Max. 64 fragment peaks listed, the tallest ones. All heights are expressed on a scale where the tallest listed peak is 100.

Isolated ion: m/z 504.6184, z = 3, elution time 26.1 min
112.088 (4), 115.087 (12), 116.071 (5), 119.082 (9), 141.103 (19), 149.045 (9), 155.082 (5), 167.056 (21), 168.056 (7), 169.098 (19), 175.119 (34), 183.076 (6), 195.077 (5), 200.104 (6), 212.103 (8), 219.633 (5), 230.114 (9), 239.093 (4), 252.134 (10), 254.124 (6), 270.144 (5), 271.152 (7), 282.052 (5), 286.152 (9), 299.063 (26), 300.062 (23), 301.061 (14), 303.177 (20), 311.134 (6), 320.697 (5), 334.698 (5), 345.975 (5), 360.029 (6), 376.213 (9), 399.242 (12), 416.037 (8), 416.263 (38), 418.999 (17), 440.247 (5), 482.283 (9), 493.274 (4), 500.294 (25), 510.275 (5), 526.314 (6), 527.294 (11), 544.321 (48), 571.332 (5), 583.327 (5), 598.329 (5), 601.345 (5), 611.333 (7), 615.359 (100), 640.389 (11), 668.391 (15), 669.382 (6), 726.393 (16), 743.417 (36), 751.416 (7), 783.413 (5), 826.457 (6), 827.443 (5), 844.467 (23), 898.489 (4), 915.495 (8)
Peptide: NRKTPATQAQLQR
ID confidence: 0.99
Could also be: none found
Modified residues: none
Chemical formula: C62H110N24O20
Monoisotopic mass: 1510.8328 Da
Error: +0.4 ppm
Intensity explained: 68%
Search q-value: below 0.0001
Protein match: Pentacotripeptide-repeat region of PRORP domain-containing protein (LtaPh_2017200, A0A640KET7)
Protein positions: 977-989
Organism: Leishmania tarentolae
Precursor neutral mass: 1510.833 Da
Residues the ladder does not order: N1-R2, K3-T4
Fragment annotation: 175.119 is y1 +R, 303.177 is y2 +Q, 416.263 is y3 +L, 544.321 is y4 +Q, 615.359 is y5 +A, 743.417 is y6 +Q, 844.467 is y7 +T, 915.495 is y8 +A, 271.152 is b2 +NR, 500.294 is b4 +KT, 668.391 is b6 +PA, 334.698 is b6++, 286.152 is y2-NH3, 526.314 is y4-H2O, 527.294 is y4-NH3, 598.329 is y5-NH3, 726.393 is y6-NH3, 826.457 is y7-H2O, 827.443 is y7-NH3, 254.124 is b2-NH3, 482.283 is b4-H2O, 751.416 is b7-H2O, 376.213 is b7-H2O++, 440.247 is b8-H2O++, 640.389 is a6, 141.103 is int PA-CO, 169.098 is int PA, 200.104 is int QA, 212.103 is int TQ-H2O, 230.114 is int TQ, 252.134 is int TPA-H2O, 270.144 is int TPA, 112.088 is immonium R-NH3

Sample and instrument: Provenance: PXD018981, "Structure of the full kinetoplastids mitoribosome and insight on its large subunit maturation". The study's record names Leishmania tarentolae and Trypanosoma cruzi cruzi. Protease: trypsin. MS/MS on Q Exactive, fragmentation by HCD.